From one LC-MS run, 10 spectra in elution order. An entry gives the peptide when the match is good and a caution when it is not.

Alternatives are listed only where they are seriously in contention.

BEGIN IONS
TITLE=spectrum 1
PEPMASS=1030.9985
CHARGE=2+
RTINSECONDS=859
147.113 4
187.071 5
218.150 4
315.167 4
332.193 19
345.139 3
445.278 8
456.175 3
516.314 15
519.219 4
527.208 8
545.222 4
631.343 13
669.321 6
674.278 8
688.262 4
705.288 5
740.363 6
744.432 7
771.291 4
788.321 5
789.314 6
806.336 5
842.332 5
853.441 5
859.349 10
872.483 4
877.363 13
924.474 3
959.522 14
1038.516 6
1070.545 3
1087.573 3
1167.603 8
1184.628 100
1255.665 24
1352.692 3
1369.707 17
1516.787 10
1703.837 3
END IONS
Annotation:
mz,ion
187.071,GE internal
527.208,b6-H2O
545.222,b6
674.278,b7-H2O
788.321,b8-H2O
789.314,b8-NH3
806.336,b8
1070.545,y10-NH3
1087.573,y10
1167.603,y11-NH3
1184.628,y11
1255.665,y12
1352.692,y13-NH3
1369.707,y13
1516.787,y14
Proposed peptide: ATGEGEFNAPEEQLKAIEAG (prob. 0.90)
Theoretical neutral mass: 2059.9698 Da | Explained intensity: 55% | Backbone bonds with an ion: 5 of 19 | Cleavage: one end was not made by the enzyme

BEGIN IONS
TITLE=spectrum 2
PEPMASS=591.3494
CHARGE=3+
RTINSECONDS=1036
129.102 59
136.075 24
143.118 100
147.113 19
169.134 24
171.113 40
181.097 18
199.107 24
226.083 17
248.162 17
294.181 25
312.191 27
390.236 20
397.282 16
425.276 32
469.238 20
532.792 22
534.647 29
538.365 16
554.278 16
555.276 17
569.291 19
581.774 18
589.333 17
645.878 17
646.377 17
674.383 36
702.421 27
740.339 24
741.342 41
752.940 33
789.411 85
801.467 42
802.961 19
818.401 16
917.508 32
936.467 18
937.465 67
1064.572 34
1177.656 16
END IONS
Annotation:
mz,ion
129.102,y1-H2O
143.118,a2
147.113,y1
171.113,b2
181.097,PT-H2O internal
199.107,PT internal
248.162,y2
294.181,IPT-H2O internal
312.191,IPT internal
390.236,y4
425.276,IPTL internal
532.792,y10 2+
534.647,y15 3+
589.333,y11 2+
645.878,y12 2+
646.377,y12 2+ 13C
674.383,y7
702.421,y13 2+
752.940,y14 2+
789.411,y8
801.467,y15 2+
917.508,y9
1064.572,y10
1177.656,y11
Proposed peptide: GIPTLLLFKDGQVAATK (prob. 0.85)
Theoretical neutral mass: 1771.0244 Da | Explained intensity: 68% | Backbone bonds with an ion: 12 of 16

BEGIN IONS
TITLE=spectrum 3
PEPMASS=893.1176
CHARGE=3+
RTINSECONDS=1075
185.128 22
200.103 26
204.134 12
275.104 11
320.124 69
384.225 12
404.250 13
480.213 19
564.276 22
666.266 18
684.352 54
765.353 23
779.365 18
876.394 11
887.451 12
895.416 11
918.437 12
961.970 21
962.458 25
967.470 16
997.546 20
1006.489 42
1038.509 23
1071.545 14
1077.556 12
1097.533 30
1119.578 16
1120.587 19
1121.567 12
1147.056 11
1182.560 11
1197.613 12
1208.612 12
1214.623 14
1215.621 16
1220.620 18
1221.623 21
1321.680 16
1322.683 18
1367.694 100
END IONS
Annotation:
mz,ion
185.128,b2
384.225,b4
480.213,y4
666.266,y6
779.365,y7
918.437,y17 2+
961.970,y18 2+
1077.556,y10
1097.533,y21 2+
1147.056,y22 2+
Proposed peptide: AIAQVGTISANSDEEIGKIIADAM[Oxidation]DK picked at isotope +1 (prob. 0.90)
Theoretical neutral mass: 2675.3324 Da | Explained intensity: 20% | Backbone bonds with an ion: 9 of 25

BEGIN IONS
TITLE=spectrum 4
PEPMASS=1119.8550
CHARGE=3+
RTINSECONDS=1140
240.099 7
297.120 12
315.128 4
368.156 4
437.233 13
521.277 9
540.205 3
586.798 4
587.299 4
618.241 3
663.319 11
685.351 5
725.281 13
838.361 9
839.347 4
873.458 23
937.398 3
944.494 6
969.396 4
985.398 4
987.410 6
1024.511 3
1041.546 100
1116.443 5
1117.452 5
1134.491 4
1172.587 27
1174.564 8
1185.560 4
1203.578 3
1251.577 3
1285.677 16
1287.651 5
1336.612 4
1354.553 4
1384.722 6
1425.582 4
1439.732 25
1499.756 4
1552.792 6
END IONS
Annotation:
mz,ion
240.099,b2-H2O
297.120,b3-H2O
315.128,b3
368.156,b4-H2O
437.233,y7 2+
521.277,y9 2+
540.205,b6-H2O
586.798,y10 2+
587.299,y10 2+ 13C
663.319,y5
725.281,b8-H2O
838.361,b9-H2O
839.347,b9-NH3
873.458,y7
944.494,y8
969.396,b10-H2O
987.410,b10
1024.511,y9-NH3
1041.546,y9
1117.452,b11-NH3
1134.491,b11
1172.587,y10
1285.677,y11
1354.553,b13
1384.722,y12
1425.582,b14
1499.756,y13
Proposed peptide: EQGAGDQGLMFGYASNETDVLMPAPITYSHR picked at isotope +2 (prob. 0.45) or EQGAGDQGLMFGYASN[Deamidated]ETDVLMPAPITYSHR picked at isotope +1 (prob. 0.45)

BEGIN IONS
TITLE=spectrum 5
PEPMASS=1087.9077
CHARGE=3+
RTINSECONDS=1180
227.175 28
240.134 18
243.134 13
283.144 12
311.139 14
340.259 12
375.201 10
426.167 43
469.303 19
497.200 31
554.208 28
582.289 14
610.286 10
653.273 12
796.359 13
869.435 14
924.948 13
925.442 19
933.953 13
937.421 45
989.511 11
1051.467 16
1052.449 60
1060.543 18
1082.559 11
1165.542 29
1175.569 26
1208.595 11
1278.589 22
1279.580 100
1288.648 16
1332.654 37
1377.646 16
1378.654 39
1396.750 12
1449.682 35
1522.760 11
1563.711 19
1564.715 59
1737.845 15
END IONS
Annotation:
mz,ion
227.175,b2
340.259,b3
469.303,b4
869.435,y15 2+
924.948,y16-H2O 2+
925.442,y16-NH3 2+
933.953,y16 2+
989.511,y8
1060.543,y9
1175.569,y10
1288.648,y11
1332.654,y23 2+
1737.845,y15
Proposed peptide: LLLEKPDMLILDEPTNHLDAESVAWLER picked at isotope +1 (prob. 0.45) or LLLEKPDMLLLDEPTNHLDAESVAWLER picked at isotope +1 (prob. 0.45)

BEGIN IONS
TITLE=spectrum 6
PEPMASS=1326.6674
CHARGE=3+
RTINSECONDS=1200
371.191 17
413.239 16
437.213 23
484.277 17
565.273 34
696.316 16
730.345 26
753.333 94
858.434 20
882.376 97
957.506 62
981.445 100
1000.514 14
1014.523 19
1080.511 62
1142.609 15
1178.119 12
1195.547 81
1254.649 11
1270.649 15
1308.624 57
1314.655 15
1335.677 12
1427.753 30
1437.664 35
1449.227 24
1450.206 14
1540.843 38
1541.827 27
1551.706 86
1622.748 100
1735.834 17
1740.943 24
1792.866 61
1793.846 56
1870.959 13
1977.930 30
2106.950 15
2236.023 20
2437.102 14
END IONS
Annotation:
mz,ion
371.191,IADA internal
413.239,b4
437.213,y3
484.277,b5
565.273,y4
696.316,y5
730.345,b7
753.333,y6
858.434,b8
882.376,y7
957.506,b9
981.445,y8
1014.523,b10
1080.511,y9
1142.609,b11
1195.547,y10
1254.649,b12-NH3
1308.624,y11
1427.753,b14
1437.664,y12
1540.843,b15
1551.706,y13
1622.748,y14
1735.834,y15
1740.943,b17
1792.866,y16
1977.930,y18
2106.950,y19
2236.023,y20
Proposed peptide: IIADAMDKVGKEGVITVEEGQGLANELDVVEGMQFDR picked at isotope +2 (prob. 0.95) or IIADAMDKVGKEGVITVEEGQ[Deamidated]GLANELDVVEGMQFDR picked at isotope +1 (prob. 0.05)
Theoretical neutral mass: 3974.9605 Da | Explained intensity: 85% | Backbone bonds with an ion: 26 of 36

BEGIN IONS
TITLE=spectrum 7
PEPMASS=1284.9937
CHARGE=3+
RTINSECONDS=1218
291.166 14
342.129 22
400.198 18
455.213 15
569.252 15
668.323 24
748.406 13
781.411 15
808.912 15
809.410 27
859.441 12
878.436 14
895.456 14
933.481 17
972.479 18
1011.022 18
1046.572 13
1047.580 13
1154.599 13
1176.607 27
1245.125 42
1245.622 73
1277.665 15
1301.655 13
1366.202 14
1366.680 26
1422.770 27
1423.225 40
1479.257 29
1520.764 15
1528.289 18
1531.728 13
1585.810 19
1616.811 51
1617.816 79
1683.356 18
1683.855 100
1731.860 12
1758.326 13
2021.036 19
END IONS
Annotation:
mz,ion
342.129,PDE internal
455.213,LPDE internal
569.252,b5
668.323,PDEINV internal
878.436,b8-NH3
895.456,b8
933.481,y8
1011.022,y17 2+
1176.607,y10
1245.125,y22 2+
1245.622,y22 2+ 13C
1301.655,y23 2+
1366.202,y24 2+
1479.257,y26 2+
1585.810,y28 2+
2021.036,y17
Proposed peptide: NLPDEINVIIEIPANADPIKYEVDKDTGTVWVDR picked at isotope +1 (prob. 0.85)
Theoretical neutral mass: 3850.9629 Da | Explained intensity: 39% | Backbone bonds with an ion: 9 of 33

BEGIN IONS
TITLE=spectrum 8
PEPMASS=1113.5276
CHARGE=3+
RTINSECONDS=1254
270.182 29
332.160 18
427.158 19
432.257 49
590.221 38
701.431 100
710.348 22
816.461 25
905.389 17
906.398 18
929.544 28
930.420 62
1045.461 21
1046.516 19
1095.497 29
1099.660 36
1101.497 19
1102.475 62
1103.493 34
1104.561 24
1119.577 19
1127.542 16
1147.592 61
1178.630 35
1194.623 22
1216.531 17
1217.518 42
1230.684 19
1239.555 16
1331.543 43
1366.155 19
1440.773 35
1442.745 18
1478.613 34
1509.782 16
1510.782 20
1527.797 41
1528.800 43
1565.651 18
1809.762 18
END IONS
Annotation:
mz,ion
427.158,b5-H2O
590.221,b6-H2O
701.431,y6
816.461,y7
929.544,y8
1099.660,y10
1127.542,y20 2+
1230.684,y11
Proposed peptide: EGSGNYGYNAATDVYGDMLEMGILDPTKVTR picked at isotope +1 (prob. 0.30) or EGSGNYGYN[Deamidated]AATDVYGDMLEMGILDPTKVTR (prob. 0.25)

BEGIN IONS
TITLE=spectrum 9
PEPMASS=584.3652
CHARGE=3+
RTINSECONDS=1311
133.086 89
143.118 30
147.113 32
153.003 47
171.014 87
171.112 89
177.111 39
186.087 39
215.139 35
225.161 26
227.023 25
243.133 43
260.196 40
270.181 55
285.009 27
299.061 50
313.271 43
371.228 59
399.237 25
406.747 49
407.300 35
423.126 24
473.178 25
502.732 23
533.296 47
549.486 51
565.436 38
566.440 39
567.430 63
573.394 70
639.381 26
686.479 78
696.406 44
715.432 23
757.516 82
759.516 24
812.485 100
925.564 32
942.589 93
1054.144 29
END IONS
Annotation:
mz,ion
143.118,a2
147.113,y1
171.112,b2
186.087,AGG internal
260.196,y2
270.181,b3
573.394,y5
639.381,b8
686.479,y6
696.406,b9
757.516,y7
925.564,y9-NH3
942.589,y9
Proposed peptide: VAVLGAAGGIGQALSLLLK (prob. 0.99)
Theoretical neutral mass: 1750.0717 Da | Explained intensity: 38% | Backbone bonds with an ion: 10 of 18

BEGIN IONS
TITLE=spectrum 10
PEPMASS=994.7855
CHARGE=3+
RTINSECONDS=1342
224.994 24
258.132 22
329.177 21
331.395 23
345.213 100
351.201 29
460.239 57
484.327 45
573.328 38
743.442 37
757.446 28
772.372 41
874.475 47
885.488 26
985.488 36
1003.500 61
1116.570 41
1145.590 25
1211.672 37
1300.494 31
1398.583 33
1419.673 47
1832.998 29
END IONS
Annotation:
mz,ion
345.213,y3
460.239,y4
573.328,y5
743.442,y7
874.475,y8
985.488,y9-H2O
1003.500,y9
1300.494,b13
1419.673,y13
Proposed peptide: EGSGNYGYNAATDVYGDMLEMGILDPTK picked at isotope +1 (prob. 0.85)
Theoretical neutral mass: 2980.3107 Da | Explained intensity: 52% | Backbone bonds with an ion: 8 of 27

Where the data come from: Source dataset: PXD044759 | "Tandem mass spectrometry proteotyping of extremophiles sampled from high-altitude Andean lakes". Cells grown in liquid culture; proteins loaded on SP3 beads, reduced, alkylated and trypsin-digested; peptides analysed by shotgun LC-MS/MS on a Q Exactive HF. The sample: organism: unclassified Chromatiaceae bacterium; strain: isolate SS13; material: cells. Protein digestion was performed with trypsin. Measured on Q Exactive HF.